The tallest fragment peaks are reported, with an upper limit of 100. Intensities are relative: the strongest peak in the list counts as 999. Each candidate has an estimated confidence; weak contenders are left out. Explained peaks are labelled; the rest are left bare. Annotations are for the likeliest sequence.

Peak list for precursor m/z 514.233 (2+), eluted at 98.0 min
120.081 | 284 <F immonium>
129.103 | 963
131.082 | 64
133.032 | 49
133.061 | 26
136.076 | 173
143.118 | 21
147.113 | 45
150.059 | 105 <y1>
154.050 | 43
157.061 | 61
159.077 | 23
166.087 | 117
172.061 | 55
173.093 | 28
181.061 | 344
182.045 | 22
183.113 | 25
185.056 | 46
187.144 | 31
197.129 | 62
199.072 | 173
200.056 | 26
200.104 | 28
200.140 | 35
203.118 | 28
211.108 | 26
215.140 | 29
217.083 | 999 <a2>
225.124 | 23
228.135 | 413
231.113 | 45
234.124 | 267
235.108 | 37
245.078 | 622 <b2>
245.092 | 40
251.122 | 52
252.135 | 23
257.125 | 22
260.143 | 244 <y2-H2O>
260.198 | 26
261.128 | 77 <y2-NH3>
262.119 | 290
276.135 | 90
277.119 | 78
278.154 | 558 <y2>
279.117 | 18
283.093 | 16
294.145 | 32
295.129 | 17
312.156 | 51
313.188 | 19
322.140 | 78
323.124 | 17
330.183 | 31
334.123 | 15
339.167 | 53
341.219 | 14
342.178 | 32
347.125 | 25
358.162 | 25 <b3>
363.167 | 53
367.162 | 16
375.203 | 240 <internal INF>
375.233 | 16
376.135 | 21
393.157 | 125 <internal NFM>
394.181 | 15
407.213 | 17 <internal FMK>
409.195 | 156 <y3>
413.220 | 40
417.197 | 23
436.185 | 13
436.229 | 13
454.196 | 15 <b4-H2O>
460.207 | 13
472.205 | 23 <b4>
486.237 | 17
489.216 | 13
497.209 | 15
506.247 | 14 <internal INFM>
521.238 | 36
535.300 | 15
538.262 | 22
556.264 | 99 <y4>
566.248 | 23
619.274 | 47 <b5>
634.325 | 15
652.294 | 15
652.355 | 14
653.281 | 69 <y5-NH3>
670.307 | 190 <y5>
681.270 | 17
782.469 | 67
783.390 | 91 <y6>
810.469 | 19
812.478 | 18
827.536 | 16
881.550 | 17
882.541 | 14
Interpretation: DEINFMKM - 99%
PTMs: none
Calculated monoisotopic mass: 1026.4514 Da
Matched intensity: 45%
Bond coverage: 6 of 7
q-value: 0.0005
Source protein: Keratin, type II cytoskeletal 5 (KRT5, P13647)
Position in protein: 298-305
Neutral mass: 1026.451 Da
Residues the ladder does not order: D1-E2

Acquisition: Sample: Homo sapiens. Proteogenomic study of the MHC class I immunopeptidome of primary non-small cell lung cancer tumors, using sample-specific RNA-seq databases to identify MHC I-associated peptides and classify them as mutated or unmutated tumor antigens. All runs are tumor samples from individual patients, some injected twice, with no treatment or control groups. Conditions of this sample: material: lung tumor tissue; clinical group: non-small cell lung carcinoma; extract: MHC class I immunoprecipitation (W6/32), eluted peptides. The peptides under study were measured in the absence of a protease digestion step. Data acquired on orbitrap.